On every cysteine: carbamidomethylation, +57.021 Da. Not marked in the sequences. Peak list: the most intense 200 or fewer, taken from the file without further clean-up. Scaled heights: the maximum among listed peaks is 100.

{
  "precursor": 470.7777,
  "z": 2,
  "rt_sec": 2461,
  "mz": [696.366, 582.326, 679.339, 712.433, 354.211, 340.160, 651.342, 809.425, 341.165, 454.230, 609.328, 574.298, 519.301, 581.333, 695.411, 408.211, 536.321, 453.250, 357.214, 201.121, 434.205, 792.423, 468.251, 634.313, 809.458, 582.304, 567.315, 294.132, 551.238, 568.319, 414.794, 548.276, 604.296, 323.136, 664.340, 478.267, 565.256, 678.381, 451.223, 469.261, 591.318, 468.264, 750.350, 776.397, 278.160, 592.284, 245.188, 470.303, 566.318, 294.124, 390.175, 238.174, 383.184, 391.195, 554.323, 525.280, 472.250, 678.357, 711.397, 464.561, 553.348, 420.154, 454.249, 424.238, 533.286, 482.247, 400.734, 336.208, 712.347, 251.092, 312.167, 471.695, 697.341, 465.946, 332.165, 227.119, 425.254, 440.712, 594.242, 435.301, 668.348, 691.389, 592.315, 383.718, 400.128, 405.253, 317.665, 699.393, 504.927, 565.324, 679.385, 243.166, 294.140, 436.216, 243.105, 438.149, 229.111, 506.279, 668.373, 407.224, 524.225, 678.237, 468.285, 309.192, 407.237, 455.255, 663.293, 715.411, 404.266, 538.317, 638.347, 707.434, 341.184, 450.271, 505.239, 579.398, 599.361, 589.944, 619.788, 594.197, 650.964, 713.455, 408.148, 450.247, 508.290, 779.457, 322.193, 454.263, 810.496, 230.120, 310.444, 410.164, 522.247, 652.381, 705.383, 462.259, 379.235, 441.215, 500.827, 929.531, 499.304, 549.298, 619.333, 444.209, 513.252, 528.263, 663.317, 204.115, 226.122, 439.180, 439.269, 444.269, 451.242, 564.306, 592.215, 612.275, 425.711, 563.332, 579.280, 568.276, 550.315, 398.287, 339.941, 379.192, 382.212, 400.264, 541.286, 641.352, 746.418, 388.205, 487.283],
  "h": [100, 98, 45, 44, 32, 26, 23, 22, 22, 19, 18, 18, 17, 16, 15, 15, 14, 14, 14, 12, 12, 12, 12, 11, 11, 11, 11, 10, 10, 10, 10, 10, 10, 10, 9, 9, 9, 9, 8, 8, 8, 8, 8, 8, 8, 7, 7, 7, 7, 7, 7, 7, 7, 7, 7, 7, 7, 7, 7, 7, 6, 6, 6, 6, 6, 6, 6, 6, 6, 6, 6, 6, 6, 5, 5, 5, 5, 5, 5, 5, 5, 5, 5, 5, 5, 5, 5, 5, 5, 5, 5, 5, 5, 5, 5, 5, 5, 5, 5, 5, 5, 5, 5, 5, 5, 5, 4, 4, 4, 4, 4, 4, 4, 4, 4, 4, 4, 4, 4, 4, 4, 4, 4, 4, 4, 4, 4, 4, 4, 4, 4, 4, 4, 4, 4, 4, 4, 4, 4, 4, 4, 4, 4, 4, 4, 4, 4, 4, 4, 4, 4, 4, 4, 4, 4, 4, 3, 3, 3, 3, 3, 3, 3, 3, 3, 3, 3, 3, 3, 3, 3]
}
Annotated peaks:
b6	696.37
b5	582.33
b6-NH3	679.34
y6	712.43
int(KPQ)	354.21
int(PQN)	340.16
y6-NH3	695.41
b3	357.21
a2	201.12
b7-NH3	792.42
b7	809.46
y5-NH3	567.32
y2	245.19
b6-H2O	678.36
a6	668.37
b4	454.26
precursor-NH3^2+	462.26
b5-H2O	564.31
y4	487.28
Possible peptides:
  DLKPQNLL (confidence 50%)
  DIKPQNLL (confidence 50%)

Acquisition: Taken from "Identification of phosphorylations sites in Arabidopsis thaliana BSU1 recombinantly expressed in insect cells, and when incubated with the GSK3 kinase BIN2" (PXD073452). In terms of species, the sample is from Arabidopsis thaliana. The proteins underwent chymotrypsin digestion.